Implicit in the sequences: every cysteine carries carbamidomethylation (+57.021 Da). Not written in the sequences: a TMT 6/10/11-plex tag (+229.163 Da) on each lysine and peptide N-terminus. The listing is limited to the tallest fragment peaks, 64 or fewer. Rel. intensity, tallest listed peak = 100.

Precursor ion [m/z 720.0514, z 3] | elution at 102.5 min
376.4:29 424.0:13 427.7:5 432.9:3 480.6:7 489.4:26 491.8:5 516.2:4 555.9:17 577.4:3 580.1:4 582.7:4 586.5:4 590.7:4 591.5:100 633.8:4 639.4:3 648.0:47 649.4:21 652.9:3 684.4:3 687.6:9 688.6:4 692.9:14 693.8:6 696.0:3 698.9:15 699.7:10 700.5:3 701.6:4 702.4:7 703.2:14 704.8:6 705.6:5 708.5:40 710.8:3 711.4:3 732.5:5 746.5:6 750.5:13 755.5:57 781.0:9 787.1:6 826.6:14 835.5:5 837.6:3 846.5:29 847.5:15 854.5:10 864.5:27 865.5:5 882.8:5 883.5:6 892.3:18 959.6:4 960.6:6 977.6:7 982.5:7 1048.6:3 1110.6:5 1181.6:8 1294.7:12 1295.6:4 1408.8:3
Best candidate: M(ox)SYQVQQAINTCLK [very high, 99%]
Formula: C87[13C]8H158N22[15N]2O28S2; Theoretical neutral mass: 2157.1328 Da; Mass error: -0.2 ppm; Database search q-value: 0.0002; Observed mass: 2157.132 Da; Stretches of unproven order: M1-Q4
Fragment annotation:
376.4 y1+
489.4 y2+
649.4 y3+
750.5 y4+
864.5 y5+
432.9 y5++
977.6 y6+
1048.6 y7+
652.9 y9++
702.4 y10++
854.5 b5+
982.5 b6+
1110.6 b7+
555.9 b7++
1181.6 b8+
591.5 b8++
1294.7 b9+
648.0 b9++
1408.8 b10+
755.5 b11++
835.5 b12++
892.3 b13++
732.5 y4-H2O+
846.5 y5-H2O+
959.6 y6-H2O+
960.6 y6-NH3+
696.0 b10-H2O++
746.5 b11-H2O++
826.6 b12-H2O++
865.5 y5+ 13C
1295.6 b9+ 13C

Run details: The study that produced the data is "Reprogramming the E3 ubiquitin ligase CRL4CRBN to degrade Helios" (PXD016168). Biological source: Homo sapiens. Experimental condition: run type: fraction series; strain: Jurkat; material: cells; health: T-cell acute lymphoblastic leukemia cell line; time: 4 hours; tmt channels: vehicle (DMSO) x3, ALV1 1 µM, ALV2 1 µM; fraction: 24. Protease for the digest: trypsin. The instrument was Orbitrap Fusion Lumos, and the fragmentation method was CID. Fragment tolerance: 0.5 m/z.